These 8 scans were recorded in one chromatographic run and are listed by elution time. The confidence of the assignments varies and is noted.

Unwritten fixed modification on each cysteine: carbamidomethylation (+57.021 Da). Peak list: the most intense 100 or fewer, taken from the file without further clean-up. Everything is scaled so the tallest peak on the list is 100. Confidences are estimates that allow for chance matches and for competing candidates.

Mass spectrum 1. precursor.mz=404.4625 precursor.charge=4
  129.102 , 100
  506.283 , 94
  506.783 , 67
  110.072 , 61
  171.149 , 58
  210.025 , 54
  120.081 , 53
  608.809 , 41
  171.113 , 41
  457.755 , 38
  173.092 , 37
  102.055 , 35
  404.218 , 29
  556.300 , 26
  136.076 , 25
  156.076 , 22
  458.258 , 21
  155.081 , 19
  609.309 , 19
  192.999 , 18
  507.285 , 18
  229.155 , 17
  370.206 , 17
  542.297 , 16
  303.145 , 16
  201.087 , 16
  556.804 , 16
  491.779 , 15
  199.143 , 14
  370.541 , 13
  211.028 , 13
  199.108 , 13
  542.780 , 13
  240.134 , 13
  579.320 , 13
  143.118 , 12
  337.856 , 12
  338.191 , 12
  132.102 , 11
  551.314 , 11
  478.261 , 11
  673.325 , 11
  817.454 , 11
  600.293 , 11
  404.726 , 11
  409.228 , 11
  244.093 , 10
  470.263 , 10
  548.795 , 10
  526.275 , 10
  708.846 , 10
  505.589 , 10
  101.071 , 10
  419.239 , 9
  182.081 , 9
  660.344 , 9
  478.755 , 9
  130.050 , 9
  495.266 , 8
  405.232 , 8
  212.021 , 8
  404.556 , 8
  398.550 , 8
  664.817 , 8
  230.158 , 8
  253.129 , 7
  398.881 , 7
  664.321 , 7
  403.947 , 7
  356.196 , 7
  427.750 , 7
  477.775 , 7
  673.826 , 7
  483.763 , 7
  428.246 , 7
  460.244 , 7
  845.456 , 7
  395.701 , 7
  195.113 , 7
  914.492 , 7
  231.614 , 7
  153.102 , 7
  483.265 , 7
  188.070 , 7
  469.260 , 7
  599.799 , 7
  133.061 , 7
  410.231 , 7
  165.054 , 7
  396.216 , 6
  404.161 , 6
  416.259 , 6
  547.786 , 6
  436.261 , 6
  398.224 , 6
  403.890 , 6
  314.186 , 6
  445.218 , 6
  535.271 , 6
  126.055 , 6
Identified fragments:
y2+: 303.145
y4+: 445.218
y6+: 660.344
y8+: 845.456
y11++: 608.809
y12++: 673.325
y13++: 708.846
b2+: 199.143
y9-H2O++: 478.261
y9-NH3++: 478.755
y10-NH3++: 542.780
y11-H2O++: 599.799
y11-NH3++: 600.293
y12-H2O++: 664.321
y12-NH3++: 664.817
a2+: 171.149
immonium Q: 101.071
immonium E: 102.055
immonium H: 110.072
immonium F: 120.081
y11++ 13C: 609.309
y12++ 13C: 673.826
Best match: VVAEN[+0.9840]QQGKSKAAHF - 65%; else VVAENQ[+0.9840]QGKSKAAHF - 15%; else VVAENQQ[+0.9840]GKSKAAHF - 15%

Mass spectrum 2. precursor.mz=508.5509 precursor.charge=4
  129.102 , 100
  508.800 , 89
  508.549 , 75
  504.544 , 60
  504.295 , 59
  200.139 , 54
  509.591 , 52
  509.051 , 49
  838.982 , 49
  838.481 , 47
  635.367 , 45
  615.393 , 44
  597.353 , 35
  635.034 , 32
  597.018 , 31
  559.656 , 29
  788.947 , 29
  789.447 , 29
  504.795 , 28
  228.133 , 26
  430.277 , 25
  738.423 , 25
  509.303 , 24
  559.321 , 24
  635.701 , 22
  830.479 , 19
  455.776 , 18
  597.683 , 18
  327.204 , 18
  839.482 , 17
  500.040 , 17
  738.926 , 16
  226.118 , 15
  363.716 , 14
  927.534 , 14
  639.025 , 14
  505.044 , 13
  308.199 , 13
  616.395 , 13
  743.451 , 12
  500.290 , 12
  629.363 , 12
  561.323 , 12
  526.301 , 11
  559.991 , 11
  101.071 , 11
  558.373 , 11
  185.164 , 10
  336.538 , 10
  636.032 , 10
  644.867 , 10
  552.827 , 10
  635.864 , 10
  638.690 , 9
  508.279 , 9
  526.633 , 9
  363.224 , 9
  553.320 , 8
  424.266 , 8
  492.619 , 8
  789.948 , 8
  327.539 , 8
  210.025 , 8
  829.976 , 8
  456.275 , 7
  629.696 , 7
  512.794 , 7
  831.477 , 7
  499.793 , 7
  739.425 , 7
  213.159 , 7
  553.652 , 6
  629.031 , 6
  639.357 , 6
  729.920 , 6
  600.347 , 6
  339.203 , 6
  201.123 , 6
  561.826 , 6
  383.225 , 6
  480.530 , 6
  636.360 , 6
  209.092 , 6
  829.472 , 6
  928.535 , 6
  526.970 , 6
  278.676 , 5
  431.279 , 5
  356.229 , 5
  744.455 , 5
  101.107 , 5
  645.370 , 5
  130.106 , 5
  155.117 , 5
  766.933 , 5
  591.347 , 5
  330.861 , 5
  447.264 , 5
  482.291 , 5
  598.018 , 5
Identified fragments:
y4+: 430.277
y5+: 558.373
y6+: 615.393
y6++: 308.199
y7+: 743.451
y8+: 830.479
y9+: 927.534
y10++: 512.794
y11++: 561.323
y14++: 738.423
y14+++: 492.619
y15++: 788.947
y15+++: 526.301
y16++: 838.481
y16+++: 559.321
y17+++: 597.018
y18+++: 635.034
b3+: 356.229
b5++: 278.676
b6++: 327.204
b8++: 455.776
b9+++: 336.538
b10++: 552.827
b12++: 644.867
b16++: 829.976
y7-NH3++: 363.716
y16-H2O++: 829.472
b2-NH3+: 226.118
b3-NH3+: 339.203
b8-NH3++: 447.264
a1+: 101.107
precursor++++: 508.549
internal IV-CO: 185.164
internal NI-CO: 200.139
internal VT: 201.123
internal IV: 213.159
internal NI: 228.133
immonium Q: 101.071
y4+ 13C: 431.279
b8++ 13C: 456.275
precursor++++ 13C: 508.800
precursor++++ 13C2: 509.051
precursor++++ 13C3: 509.303
y15+++ 13C: 526.633
y15+++ 13C2: 526.970
y16+++ 13C: 559.656
y16+++ 13C2: 559.991
y11++ 13C: 561.826
y17+++ 13C: 597.353
y17+++ 13C2: 597.683
y17+++ 13C3: 598.018
y6+ 13C: 616.395
y18+++ 13C: 635.367
y18+++ 13C2: 635.701
y18+++ 13C3: 636.032
b12++ 13C: 645.370
y14++ 13C: 738.926
y14++ 13C2: 739.425
y7+ 13C: 744.455
y15++ 13C: 789.447
y15++ 13C2: 789.948
y8+ 13C: 831.477
y16++ 13C: 838.982
y16++ 13C2: 839.482
y9+ 13C: 928.535
Best match: KNIVTPRTPPPSQGKGR[+28.0313]GL - 85%

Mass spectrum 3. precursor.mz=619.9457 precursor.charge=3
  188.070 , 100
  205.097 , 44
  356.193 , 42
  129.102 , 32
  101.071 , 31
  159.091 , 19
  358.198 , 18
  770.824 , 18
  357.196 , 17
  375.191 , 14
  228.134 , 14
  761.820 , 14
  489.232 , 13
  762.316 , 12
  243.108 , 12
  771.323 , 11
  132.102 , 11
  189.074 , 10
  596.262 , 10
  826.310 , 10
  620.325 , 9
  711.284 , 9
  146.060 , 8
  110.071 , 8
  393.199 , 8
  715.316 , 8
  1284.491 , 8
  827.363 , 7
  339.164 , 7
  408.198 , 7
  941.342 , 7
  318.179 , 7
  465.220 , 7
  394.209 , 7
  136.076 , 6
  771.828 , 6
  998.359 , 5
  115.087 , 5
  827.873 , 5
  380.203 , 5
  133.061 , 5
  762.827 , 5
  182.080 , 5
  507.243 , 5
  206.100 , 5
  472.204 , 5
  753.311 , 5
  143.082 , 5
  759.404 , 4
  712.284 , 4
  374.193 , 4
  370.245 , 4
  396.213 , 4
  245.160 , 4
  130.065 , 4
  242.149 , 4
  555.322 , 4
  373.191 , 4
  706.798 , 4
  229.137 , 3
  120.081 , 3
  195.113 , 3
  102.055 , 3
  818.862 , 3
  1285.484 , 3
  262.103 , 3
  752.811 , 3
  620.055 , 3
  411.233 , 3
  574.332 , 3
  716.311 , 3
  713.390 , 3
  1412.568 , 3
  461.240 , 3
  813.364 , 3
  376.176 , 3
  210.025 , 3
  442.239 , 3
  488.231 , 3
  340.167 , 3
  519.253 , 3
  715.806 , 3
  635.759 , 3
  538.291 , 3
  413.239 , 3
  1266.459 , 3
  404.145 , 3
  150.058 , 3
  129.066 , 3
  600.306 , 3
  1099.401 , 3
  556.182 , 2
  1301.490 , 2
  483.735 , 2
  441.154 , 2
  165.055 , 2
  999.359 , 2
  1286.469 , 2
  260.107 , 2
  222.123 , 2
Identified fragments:
y1+: 205.097
y2+: 318.179
y4+: 574.332
y6+: 759.404
y6++: 380.203
b2+: 143.082
b4+: 408.198
b5+: 465.220
b6+: 596.262
b7+: 711.284
b8+: 826.310
b9+: 941.342
b10+: 998.359
b11+: 1099.401
b13+: 1284.491
b14+: 1412.568
b14++: 706.798
b15++: 770.824
b16++: 827.363
b13-H2O+: 1266.459
b15-H2O++: 761.820
b16-NH3++: 818.862
a2+: 115.087
internal KQI: 370.245
internal HGMD: 441.154
internal GQKQ: 442.239
immonium Q: 101.071
immonium H: 110.071
immonium W: 159.091
y1+ 13C: 206.100
b7+ 13C: 712.284
b15-H2O++ 13C: 762.316
b15++ 13C: 771.323
b15++ 13C2: 771.828
b10+ 13C: 999.359
b13+ 13C: 1285.484
Best match: AAQHGMDDDGTGQKQIW - 99%
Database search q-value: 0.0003

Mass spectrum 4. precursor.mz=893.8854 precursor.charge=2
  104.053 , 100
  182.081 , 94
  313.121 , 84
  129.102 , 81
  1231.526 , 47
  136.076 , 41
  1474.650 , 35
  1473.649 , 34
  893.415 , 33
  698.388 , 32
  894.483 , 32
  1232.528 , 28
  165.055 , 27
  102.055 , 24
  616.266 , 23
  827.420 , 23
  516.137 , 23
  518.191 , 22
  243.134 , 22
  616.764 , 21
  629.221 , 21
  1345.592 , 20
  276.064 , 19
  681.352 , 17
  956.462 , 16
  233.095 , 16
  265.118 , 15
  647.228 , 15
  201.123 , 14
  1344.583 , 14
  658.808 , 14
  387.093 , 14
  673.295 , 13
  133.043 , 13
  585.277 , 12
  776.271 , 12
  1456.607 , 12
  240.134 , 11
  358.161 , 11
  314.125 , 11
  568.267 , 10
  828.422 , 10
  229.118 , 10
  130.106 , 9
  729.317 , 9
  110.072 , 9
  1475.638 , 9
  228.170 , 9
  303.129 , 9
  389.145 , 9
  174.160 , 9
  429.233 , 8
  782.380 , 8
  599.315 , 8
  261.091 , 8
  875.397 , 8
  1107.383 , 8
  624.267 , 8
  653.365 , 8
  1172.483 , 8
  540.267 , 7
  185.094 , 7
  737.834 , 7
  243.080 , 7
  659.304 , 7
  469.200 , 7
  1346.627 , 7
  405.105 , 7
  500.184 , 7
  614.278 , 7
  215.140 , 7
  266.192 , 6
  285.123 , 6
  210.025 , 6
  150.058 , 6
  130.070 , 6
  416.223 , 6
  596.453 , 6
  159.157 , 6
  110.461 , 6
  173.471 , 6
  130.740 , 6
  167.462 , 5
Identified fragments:
y1+: 182.081
y2+: 313.121
b2+: 228.170
b6+: 698.388
b7+: 827.420
b8+: 956.462
b10+: 1231.526
b10++: 616.266
b11+: 1344.583
b12+: 1473.649
b5-NH3+: 568.267
b6-NH3+: 681.352
b12-NH3+: 1456.607
internal DL-CO: 201.123
internal IE-CO: 215.140
internal DL: 229.118
internal EM-CO: 233.095
internal EM-H2O: 243.080
internal IE: 243.134
internal EM: 261.091
internal CD: 276.064
internal DLE: 358.161
internal ECD-H2O: 387.093
internal CDL: 389.145
internal ECD: 405.105
internal ECDL: 518.191
immonium E: 102.055
immonium M: 104.053
immonium C(cam): 133.043
immonium Y: 136.076
y2+ 13C: 314.125
b10++ 13C: 616.764
b7+ 13C: 828.422
b10+ 13C: 1232.528
b11+ 13C: 1345.592
b12+ 13C: 1474.650
Best match: VKENNIEECDLEMY as its M+1 isotope - 98%
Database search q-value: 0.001

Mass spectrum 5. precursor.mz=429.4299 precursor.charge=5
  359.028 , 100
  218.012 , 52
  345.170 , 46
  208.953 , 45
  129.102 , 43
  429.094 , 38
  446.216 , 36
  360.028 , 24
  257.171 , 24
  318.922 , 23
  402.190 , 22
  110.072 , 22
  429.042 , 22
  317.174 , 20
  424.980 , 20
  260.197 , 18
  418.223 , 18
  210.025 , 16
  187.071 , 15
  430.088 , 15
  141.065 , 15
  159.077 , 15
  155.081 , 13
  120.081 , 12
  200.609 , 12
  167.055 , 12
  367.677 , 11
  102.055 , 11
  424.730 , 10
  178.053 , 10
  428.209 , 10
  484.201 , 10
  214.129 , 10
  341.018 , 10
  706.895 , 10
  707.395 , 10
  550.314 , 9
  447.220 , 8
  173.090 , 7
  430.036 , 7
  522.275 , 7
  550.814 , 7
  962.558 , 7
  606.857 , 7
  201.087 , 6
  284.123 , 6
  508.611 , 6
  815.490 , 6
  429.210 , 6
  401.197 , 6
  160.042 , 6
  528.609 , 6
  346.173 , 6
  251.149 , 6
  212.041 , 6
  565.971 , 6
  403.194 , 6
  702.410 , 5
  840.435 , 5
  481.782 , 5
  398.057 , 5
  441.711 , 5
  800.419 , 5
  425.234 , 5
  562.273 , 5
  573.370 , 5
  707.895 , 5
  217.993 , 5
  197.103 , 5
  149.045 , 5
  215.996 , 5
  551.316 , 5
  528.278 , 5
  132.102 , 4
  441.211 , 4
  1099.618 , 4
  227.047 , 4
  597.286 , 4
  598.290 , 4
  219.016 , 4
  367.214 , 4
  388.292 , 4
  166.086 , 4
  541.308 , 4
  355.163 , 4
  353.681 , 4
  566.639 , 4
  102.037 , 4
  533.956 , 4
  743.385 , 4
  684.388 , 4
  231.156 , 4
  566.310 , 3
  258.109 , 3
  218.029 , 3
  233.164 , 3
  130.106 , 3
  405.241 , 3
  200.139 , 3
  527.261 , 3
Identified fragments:
y1+: 132.102
y2+: 260.197
y3+: 388.292
y5+: 573.370
y6+: 702.410
y7+: 815.490
y8+: 962.558
y8++: 481.782
y9+: 1099.618
y9++: 550.314
y9+++: 367.214
y10++: 606.857
y12++: 706.895
y15+++: 565.971
b2+: 214.129
b3+: 345.170
b3++: 173.090
b4+: 446.216
y9-H2O++: 541.308
b2-NH3+: 197.103
a3+: 317.174
a4+: 418.223
internal GEA: 258.109
internal PGE: 284.123
internal PGEA: 355.163
internal LENA: 428.209
internal PGEAE: 484.201
internal EIHF: 527.261
internal PGEAEI: 597.286
immonium E: 102.055
immonium H: 110.072
immonium F: 120.081
b3+ 13C: 346.173
internal LENA 13C: 429.210
b4+ 13C: 447.220
y9++ 13C: 550.814
y9++ 13C2: 551.316
y15+++ 13C: 566.310
internal PGEAEI 13C: 598.290
y12++ 13C: 707.395
y12++ 13C2: 707.895
Best match: RGMTPGEAEIHFLENAKKL as its M+2 isotope - 99%
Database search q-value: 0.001

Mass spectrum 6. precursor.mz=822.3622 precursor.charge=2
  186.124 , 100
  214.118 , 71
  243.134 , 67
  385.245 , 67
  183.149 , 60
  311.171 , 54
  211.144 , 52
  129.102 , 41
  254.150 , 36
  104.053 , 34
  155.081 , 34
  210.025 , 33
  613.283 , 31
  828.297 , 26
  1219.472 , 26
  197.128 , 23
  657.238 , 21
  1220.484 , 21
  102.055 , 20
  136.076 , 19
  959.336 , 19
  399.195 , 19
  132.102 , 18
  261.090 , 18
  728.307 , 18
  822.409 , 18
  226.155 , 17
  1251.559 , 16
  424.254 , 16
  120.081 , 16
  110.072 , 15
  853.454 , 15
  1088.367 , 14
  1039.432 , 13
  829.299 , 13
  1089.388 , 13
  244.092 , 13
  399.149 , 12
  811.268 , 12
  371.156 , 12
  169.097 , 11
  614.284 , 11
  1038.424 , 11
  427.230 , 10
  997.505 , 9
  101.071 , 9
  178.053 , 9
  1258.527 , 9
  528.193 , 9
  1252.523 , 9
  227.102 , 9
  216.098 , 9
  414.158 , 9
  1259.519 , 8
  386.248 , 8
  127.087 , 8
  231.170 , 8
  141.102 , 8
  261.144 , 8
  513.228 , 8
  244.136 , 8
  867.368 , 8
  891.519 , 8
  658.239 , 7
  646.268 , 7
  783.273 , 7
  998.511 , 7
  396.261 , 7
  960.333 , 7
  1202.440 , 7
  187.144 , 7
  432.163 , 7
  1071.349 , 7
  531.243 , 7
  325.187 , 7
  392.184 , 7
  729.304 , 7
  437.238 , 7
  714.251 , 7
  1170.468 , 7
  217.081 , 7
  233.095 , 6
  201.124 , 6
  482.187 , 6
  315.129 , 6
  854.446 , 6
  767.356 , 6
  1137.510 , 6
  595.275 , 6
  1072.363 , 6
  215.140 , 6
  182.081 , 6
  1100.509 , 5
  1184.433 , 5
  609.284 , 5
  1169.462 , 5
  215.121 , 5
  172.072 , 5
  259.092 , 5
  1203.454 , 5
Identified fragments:
y1+: 132.102
y2+: 261.144
y3+: 392.184
y11+: 1219.472
b2+: 214.118
b3+: 311.171
b4+: 424.254
b11+: 1137.510
y2-H2O+: 243.134
y11-NH3+: 1202.440
a2+: 186.124
a4+: 396.261
internal PEGD: 399.149
internal PIPE: 437.238
internal PEGDE: 528.193
internal PIPEGD: 609.284
internal PEGDEE: 657.238
immonium E: 102.055
immonium M: 104.053
b2+ 13C: 215.121
y2-H2O+ 13C: 244.136
internal PEGDEE 13C: 658.239
y11+ 13C: 1220.484
Best match: NVPIPEGDEEGNMEL as its M+1 isotope - 65%; else NVPIPEGDEEGN[+0.9840]MEL - 25%

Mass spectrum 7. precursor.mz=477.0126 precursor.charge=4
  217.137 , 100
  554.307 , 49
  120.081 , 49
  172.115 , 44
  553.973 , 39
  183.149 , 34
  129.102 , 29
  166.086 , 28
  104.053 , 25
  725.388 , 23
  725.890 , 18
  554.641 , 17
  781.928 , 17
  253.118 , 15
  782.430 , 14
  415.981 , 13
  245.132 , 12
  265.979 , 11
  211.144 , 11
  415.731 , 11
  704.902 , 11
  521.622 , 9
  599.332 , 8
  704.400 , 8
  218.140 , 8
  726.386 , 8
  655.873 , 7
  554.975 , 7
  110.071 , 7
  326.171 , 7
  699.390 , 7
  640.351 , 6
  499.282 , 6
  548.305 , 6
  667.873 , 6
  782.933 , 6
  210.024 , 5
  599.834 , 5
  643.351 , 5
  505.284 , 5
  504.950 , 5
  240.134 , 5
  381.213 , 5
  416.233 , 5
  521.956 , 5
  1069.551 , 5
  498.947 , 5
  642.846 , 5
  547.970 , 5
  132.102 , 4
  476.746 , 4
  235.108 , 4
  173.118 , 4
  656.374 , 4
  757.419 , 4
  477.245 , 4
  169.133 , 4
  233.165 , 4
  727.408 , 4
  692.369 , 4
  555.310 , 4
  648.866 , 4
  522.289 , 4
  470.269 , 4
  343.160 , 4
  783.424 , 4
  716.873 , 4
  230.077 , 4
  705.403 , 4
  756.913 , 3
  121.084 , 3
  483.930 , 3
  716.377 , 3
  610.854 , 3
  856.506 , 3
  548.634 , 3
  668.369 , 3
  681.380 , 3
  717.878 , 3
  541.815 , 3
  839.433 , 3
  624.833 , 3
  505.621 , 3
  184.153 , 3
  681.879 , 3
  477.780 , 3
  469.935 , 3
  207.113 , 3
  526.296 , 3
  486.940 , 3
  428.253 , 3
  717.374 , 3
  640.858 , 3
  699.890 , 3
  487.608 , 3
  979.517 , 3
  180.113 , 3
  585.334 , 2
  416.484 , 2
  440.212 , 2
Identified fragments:
y1+: 166.086
y2+: 253.118
y3+: 381.213
y8+: 979.517
y9++: 554.307
y10++: 610.854
y11++: 667.873
y12++: 725.388
y12+++: 483.930
y13++: 781.928
y13+++: 521.622
y14+++: 553.973
y14++++: 415.731
b2+: 245.132
y2-H2O+: 235.108
y12-H2O++: 716.377
y12-NH3++: 716.873
a2+: 217.137
internal LP-CO: 183.149
internal LP: 211.144
internal DN: 230.077
internal PLD: 326.171
internal LDN: 343.160
internal PLDN: 440.212
internal VRDV: 470.269
immonium M: 104.053
immonium F: 120.081
immonium F 13C: 121.084
internal LP-CO 13C: 184.153
a2+ 13C: 218.140
y14++++ 13C: 415.981
y14++++ 13C2: 416.233
y14++++ 13C3: 416.484
y13+++ 13C: 521.956
y13+++ 13C2: 522.289
y11++ 13C: 668.369
y12-NH3++ 13C: 717.374
y12-NH3++ 13C2: 717.878
y12++ 13C: 725.890
y12++ 13C2: 726.386
y13++ 13C: 782.430
y13++ 13C2: 782.933
Best match: MLPLDNLKVRDVEKSF as its M+1 isotope - 99%
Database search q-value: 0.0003

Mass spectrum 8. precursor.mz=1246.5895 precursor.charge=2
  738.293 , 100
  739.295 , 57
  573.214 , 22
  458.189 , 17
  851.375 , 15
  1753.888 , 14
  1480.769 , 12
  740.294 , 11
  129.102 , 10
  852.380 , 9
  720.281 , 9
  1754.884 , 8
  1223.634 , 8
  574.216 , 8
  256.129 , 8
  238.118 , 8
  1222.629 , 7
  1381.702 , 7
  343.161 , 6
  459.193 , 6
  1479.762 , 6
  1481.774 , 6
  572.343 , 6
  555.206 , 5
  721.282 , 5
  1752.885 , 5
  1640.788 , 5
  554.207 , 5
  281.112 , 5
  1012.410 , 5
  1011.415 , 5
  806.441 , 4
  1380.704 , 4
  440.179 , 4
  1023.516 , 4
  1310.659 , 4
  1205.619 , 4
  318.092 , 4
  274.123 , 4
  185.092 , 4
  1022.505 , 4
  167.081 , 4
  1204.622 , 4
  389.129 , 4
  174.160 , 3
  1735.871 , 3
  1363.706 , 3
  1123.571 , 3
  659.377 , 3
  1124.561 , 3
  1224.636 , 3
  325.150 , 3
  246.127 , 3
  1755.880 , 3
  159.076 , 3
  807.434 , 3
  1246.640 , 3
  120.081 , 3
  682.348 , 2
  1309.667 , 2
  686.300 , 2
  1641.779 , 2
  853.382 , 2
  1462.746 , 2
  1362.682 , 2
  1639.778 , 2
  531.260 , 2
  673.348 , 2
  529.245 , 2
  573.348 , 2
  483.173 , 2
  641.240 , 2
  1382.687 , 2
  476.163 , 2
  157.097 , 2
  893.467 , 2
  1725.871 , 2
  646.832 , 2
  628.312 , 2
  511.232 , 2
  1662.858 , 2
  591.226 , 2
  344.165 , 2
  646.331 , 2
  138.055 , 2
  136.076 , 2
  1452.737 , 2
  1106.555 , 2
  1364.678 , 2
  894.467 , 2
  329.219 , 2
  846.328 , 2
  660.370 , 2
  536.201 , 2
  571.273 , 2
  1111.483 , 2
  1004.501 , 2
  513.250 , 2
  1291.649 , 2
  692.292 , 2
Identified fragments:
y2+: 281.112
y4+: 483.173
y5+: 554.207
y6+: 641.240
y7+: 738.293
y8+: 851.375
y9+: 1011.415
b3+: 329.219
b6+: 572.343
b7+: 659.377
b8+: 806.441
b9+: 893.467
b10+: 1022.505
b11+: 1123.571
b12+: 1222.629
b13+: 1309.667
b14+: 1380.704
b15+: 1479.762
b16+: 1639.778
b17+: 1752.885
b20++: 1004.501
y5-H2O+: 536.201
y7-H2O+: 720.281
b11-NH3+: 1106.555
b12-H2O+: 1204.622
b12-NH3+: 1205.619
b13-H2O+: 1291.649
b13-H2O++: 646.331
b13-NH3++: 646.832
b14-H2O+: 1362.682
b14-NH3++: 682.348
b15-NH3+: 1462.746
b17-NH3+: 1735.871
internal PS-CO: 157.097
internal AS: 159.076
internal PS-H2O: 167.081
internal PS: 185.092
internal PSA-H2O: 238.118
internal CL-CO: 246.127
internal PSA: 256.129
internal CL: 274.123
internal SDD: 318.092
internal PSAS: 343.161
internal ASDD: 389.129
internal PSASD: 458.189
internal PSASDD: 573.214
immonium F: 120.081
internal PSAS 13C: 344.165
internal PSASD 13C: 459.193
y5+ 13C: 555.206
b6+ 13C: 573.348
internal PSASDD 13C: 574.216
y7-H2O+ 13C: 721.282
y7+ 13C: 739.295
y7+ 13C2: 740.294
y8+ 13C: 852.380
y8+ 13C2: 853.382
b9+ 13C: 894.467
y9+ 13C: 1012.410
b10+ 13C: 1023.516
b12+ 13C: 1223.634
b12+ 13C2: 1224.636
b13+ 13C: 1310.659
b14+ 13C: 1381.702
b15+ 13C: 1480.769
b15+ 13C2: 1481.774
b16+ 13C: 1640.788
b16+ 13C2: 1641.779
b17+ 13C: 1753.888
b17+ 13C2: 1754.884
b17+ 13C3: 1755.880
Best match: KLSTAASFSQ[+0.9840]TVSAVCLPSASDDF as its M+2 isotope - 90%

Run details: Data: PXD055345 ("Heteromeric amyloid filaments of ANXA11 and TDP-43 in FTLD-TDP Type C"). Sample species: Homo sapiens. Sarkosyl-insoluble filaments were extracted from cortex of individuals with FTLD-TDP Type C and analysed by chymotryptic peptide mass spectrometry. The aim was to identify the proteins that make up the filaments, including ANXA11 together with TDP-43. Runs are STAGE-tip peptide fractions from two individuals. The sample: material: prefrontal cortex, sarkosyl-insoluble filament extract; clinical group: FTLD-TDP type C; extract: sarkosyl-insoluble, chymotrypsin digest; fraction: 1. Cleavage enzyme: chymotrypsin. These are HCD spectra acquired on Q Exactive Plus.